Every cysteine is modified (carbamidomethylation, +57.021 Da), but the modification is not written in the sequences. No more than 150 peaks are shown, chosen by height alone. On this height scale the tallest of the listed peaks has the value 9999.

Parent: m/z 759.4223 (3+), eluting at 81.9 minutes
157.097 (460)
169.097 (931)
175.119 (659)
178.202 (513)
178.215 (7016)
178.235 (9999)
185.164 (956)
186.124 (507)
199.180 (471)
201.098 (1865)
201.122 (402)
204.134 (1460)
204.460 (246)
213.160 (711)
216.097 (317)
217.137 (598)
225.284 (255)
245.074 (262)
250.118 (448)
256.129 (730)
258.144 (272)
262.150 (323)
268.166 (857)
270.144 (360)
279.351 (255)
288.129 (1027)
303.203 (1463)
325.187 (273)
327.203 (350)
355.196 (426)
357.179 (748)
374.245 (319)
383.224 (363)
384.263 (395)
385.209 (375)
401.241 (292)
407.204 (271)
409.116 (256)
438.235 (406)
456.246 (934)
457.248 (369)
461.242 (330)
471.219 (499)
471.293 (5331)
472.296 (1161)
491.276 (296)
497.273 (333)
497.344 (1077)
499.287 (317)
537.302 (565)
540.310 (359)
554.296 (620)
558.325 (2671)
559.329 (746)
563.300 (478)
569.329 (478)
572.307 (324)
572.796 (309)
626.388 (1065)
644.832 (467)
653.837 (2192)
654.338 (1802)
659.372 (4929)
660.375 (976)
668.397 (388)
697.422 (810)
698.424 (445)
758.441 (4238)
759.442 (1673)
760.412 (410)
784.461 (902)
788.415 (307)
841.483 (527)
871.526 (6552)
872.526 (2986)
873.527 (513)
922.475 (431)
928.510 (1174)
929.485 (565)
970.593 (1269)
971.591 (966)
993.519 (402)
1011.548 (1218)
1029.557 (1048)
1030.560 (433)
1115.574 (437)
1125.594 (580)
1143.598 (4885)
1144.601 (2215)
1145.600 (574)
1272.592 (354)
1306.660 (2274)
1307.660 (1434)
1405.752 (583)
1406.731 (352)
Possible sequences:
- KLAALEASGSTNYVLVTSPAVGK (prob. 99%)
PTMs: none | Chemical formula: C101H170N26O33 | Monoisotopic mass: 2275.2424 Da | Precursor mass error: +1.2 ppm | Termini: one end was not made by the enzyme
Peak labels: 204.134 (y2 +GK), 303.203 (y3 +V), 471.293 (y5 +PA), 558.325 (y6 +S), 659.372 (y7 +T), 871.526 (y9 +LV), 970.593 (y10 +V), 384.263 (b4), 497.344 (b5 +L), 626.388 (b6 +E), 697.422 (b7 +A), 784.461 (b8 +S), 841.483 (b9 +G), 928.510 (b10 +S), 1029.557 (b11 +T), 1143.598 (b12 +N), 572.307 (b12++), 1306.660 (b13 +Y), 653.837 (b13++), 186.124 (y2-H2O), 540.310 (y6-H2O), 456.246 (b10-NH3++), 1011.548 (b11-H2O), 1125.594 (b12-H2O), 563.300 (b12-H2O++), 644.832 (b13-H2O++), 157.097 (internal-VG), 169.097 (internal-PA), 185.164 (internal-VL-CO), 201.122 (internal-VT), 213.160 (internal-VL), 216.097 (internal-TN), 256.129 (internal-SPA), 268.166 (internal-PAV), 325.187 (internal-PAVG), 355.196 (internal-SPAV), 357.179 (internal-TSPA), 385.209 (internal-AALE), 401.241 (internal-LVTS), 472.296 (y5 isotope), 559.329 (y6 isotope), 654.338 (b13++ isotope), 660.375 (y7 isotope), 698.424 (b7 isotope), 872.526 (y9 isotope), 873.527 (y9 2nd isotope), 971.591 (y10 isotope), 1030.560 (b11 isotope), 1144.601 (b12 isotope), 1145.600 (b12 2nd isotope), 1307.660 (b13 isotope)

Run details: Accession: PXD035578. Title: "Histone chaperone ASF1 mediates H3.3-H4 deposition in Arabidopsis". Source organism: Arabidopsis thaliana. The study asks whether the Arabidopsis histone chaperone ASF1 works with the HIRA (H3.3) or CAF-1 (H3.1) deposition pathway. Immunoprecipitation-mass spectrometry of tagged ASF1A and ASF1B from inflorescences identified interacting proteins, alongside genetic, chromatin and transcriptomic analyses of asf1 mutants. Sample details: strain: Col-0; method: IP-MS, 140 min gradient, Orbitrap. The protease here was trypsin. Spectra were acquired by HCD fragmentation.